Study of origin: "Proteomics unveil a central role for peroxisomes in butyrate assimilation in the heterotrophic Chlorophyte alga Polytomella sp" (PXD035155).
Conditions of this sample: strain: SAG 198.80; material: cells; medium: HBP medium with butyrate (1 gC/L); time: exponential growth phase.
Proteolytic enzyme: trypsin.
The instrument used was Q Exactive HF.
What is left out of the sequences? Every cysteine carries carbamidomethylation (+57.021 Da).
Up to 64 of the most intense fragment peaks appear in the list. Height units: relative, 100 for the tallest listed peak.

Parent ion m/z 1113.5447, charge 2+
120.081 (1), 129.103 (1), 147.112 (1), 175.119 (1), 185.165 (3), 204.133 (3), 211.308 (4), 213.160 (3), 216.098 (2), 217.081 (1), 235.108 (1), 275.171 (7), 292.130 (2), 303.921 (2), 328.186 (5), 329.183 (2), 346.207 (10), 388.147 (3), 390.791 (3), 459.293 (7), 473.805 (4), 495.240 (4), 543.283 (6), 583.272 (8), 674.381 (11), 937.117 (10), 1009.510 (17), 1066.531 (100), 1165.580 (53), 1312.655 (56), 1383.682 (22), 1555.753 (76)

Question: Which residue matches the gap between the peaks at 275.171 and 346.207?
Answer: The peaks are 71.036 apart, matching alanine (A) with residue mass 71.037.

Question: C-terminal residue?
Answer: Lysine, written K.

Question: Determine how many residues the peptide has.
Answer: The peptide has 23 residues.

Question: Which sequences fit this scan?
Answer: LVDTNGAGDAFVGGFMSQLAAGK [firm, 99%]

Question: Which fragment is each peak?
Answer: 120.081 F immonium, 129.103 y1-H2O+, 147.112 y1+, 185.165 a2+, 204.133 y2+, 213.160 b2+, 216.098 internal TN, 217.081 internal DT, 275.171 y3+, 328.186 b3+, 329.183 y4-NH3+, 346.207 y4+, 388.147 internal DTNG, 459.293 y5+, 583.272 b6-NH3+, 674.381 y7+, 1009.510 y10+, 1066.531 y11+, 1312.655 y13+, 1555.753 y16+